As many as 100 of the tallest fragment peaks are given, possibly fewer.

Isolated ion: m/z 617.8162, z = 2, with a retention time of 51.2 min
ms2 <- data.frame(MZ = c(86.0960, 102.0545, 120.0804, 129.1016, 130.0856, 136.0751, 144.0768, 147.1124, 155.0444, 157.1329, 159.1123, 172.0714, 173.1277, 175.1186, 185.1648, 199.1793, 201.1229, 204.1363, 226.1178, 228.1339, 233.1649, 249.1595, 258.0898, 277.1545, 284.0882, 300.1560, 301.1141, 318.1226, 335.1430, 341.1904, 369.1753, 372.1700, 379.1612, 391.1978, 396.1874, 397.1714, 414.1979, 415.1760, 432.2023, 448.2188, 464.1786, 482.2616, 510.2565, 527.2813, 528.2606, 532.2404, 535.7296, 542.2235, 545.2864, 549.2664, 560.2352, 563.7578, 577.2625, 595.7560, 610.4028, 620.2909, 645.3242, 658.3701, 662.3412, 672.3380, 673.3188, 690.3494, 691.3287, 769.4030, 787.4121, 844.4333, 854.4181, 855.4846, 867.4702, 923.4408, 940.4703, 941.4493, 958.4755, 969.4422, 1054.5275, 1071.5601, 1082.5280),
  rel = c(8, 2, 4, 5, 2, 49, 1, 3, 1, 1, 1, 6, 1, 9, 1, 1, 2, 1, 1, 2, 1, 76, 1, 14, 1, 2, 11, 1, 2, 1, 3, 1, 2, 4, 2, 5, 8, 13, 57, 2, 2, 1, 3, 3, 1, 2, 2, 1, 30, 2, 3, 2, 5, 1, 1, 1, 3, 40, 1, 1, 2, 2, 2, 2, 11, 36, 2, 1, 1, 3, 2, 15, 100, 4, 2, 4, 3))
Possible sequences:
- YINGEIIPC[Carbamidomethyl]R (99%)
Modifications: carbamidomethylation on C9
Calculated mass: 1233.6176 Da
Precursor mass error: +0.2 ppm
Explained intensity: 87%
Cleavages seen: 8 of 9
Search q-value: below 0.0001
Protein match: Multiple organellar RNA editing factor 9 (KIW84_015578, A0A9D5BR69)
Species: Pisum sativum
Precursor neutral mass: 1233.618 Da
Fragment matches:
86.0960 Imm-L/I
102.0545 Imm-E
136.0751 Imm-Y
144.0768 int. NG-CO
172.0714 int. NG
175.1186 y1
228.1339 int. IN
249.1595 a2
258.0898 int. PC[Carbamidomethyl]
277.1545 b2
300.1560 int. GEI
301.1141 int. NGE
318.1226 y2-NH3
391.1978 b3
414.1979 int. INGE
415.1760 y3-NH3
432.2023 y3
448.2188 b4
527.2813 y9-H2O^2
528.2606 y4-NH3
545.2864 y4
549.2664 a5
560.2352 b5-NH3
577.2625 b5
658.3701 y5
672.3380 b6-H2O
673.3188 b6-NH3
690.3494 b6
769.4030 y6-H2O
787.4121 y6
844.4333 y7
940.4703 y8-H2O
941.4493 y8-NH3
958.4755 y8
1054.5275 y9-NH3
1071.5601 y9

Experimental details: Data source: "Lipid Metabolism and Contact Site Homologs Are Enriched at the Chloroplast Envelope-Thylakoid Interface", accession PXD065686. Sample from Lathyrus oleraceus. Recorded for this sample: material: chloroplast membrane fraction; extract: sucrose gradient membrane fraction, in-gel tryptic digest. Proteolysis: trypsin. The measurements were made on Orbitrap Eclipse.